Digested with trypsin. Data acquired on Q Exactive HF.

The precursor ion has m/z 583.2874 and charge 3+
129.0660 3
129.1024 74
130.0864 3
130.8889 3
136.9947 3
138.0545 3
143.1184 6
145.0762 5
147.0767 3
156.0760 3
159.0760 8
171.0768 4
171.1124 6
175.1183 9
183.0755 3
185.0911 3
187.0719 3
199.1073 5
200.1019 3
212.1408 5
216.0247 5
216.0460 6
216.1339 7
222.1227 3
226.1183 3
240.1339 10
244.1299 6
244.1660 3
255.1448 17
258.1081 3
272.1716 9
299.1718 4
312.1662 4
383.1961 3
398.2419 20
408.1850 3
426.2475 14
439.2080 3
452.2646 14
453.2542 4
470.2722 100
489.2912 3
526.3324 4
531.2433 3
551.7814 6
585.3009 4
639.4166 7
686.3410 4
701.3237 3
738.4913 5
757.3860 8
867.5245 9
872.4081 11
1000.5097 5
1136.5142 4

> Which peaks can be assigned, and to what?
y(1) +R	175.1183
y(2) +P	272.1716
y(4) +PT	470.2722
y(5) +D	585.3009
y(6) +T	686.3410
y(7) +A	757.3860
y(8) +D	872.4081
y(9) +K	1000.5097
y(4)-H2O	452.2646
y(4)-NH3	453.2542
y(13)-NH3++	701.3237
b(3)-H2O	255.1448
b(4)-H2O	312.1662
int. GT	159.0760
int. PT-CO	171.1124
int. DA	187.0719
int. PT	199.1073
int. SK	216.1339
int. KD	244.1299

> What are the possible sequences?
1) GSKGTSTEKDATDPTPR: near certain

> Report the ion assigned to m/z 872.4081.
The m/z 872.4081 peak is y(8), meaning the last 8 residues (DATDPTPR), charge 1+.

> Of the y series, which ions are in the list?
y1, y2, y4, y5, y6, y7, y8 and y9.

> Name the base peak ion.
That peak, m/z 470.2722, is y(4): the last 4 residues (PTPR), charge 1+.

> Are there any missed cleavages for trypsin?
2; cleavage was missed after K3 and K9.